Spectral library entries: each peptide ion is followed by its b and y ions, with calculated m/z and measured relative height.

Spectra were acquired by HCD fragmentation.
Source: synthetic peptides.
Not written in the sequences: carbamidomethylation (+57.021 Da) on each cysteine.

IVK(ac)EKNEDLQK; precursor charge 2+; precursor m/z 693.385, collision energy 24
<peaks>
- 147.113, 18 = y1+
- 213.160, 13 = b2+
- 275.171, 13 = y2+
- 383.265, 30 = b3+
- 388.255, 32 = y3+
- 499.761, 4 = b8++
- 503.282, 10 = y4+
- 512.308, 10 = b4+
- 556.303, 4 = b9++
- 587.309, 100 = y9++
- 620.333, 10 = b10++
- 632.325, 5 = y5+
- 636.843, 46 = y10++
- 640.403, 4 = b5+
- 746.368, 21 = y6+
- 754.446, 2 = b6+
- 874.463, 19 = y7+
- 883.488, 9 = b7+
- 998.515, 33 = b8+
- 1003.505, 32 = y8+
- 1111.599, 17 = b9+
- 1173.611, 24 = y9+
- 1239.658, 17 = b10+
</peaks>

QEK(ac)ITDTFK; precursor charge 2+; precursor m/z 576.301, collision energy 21
<peaks>
- 147.113, 7 = y1+
- 258.108, 11 = b2+
- 294.181, 6 = y2+
- 395.229, 14 = y3+
- 428.214, 8 = b3+
- 447.750, 21 = y7++
- 510.256, 20 = y4+
- 512.271, 3 = y8++
- 541.298, 4 = b4+
- 611.304, 100 = y5+
- 724.388, 49 = y6+
- 757.373, 3 = b6+
- 894.493, 21 = y7+
- 1023.536, 3 = y8+
</peaks>

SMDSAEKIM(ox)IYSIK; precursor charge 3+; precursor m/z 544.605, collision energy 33
<peaks>
- 147.113, 50 = y1+
- 219.080, 38 = b2+
- 260.197, 15 = y2+
- 334.107, 15 = b3+
- 347.229, 24 = y3+
- 506.299, 21 = y8++
- 510.292, 18 = y4+
- 570.820, 15 = y9++
- 606.339, 21 = y10++
- 623.376, 9 = y5+
- 649.855, 44 = y11++
- 707.368, 100 = y12++
- 770.412, 18 = y6+
- 772.889, 6 = y13++
- 883.496, 21 = y7+
- 1011.591, 12 = y8+
- 1140.633, 6 = y9+
</peaks>

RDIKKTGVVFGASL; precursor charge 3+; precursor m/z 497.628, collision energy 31
<peaks>
- 132.102, 100 = y1+
- 219.134, 70 = y2+
- 272.135, 6 = b2+
- 290.171, 1 = y3+
- 321.208, 5 = b5++
- 371.732, 3 = b6++
- 385.219, 4 = b3+
- 449.777, 8 = b8++
- 494.261, 1 = y5+
- 499.311, 22 = b9++
- 513.314, 9 = b4+
- 572.846, 17 = b10++
- 601.356, 36 = b11++
- 636.875, 100 = b12++
- 641.409, 3 = b5+
- 680.391, 63 = b13++
- 898.547, 3 = b8+
- 997.615, 2 = b9+
</peaks>

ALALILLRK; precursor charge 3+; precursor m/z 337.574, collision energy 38
<peaks>
- 147.113, 9 = y1+
- 185.128, 67 = b2+
- 256.166, 7 = b3+
- 265.195, 3 = y4++
- 303.214, 12 = y2+
- 321.737, 3 = y5++
- 416.298, 41 = y3+
- 529.382, 100 = y4+
- 642.466, 68 = y5+
- 755.550, 12 = y6+
- 826.587, 5 = y7+
</peaks>

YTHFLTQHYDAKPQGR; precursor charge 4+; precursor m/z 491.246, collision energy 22
<peaks>
- 328.696, 25 = y6++
- 457.252, 25 = y4+
- 467.741, 50 = y8++
- 520.935, 50 = y13+++
- 536.270, 25 = y9++
- 566.622, 100 = y14+++
- 653.796, 25 = b10++
</peaks>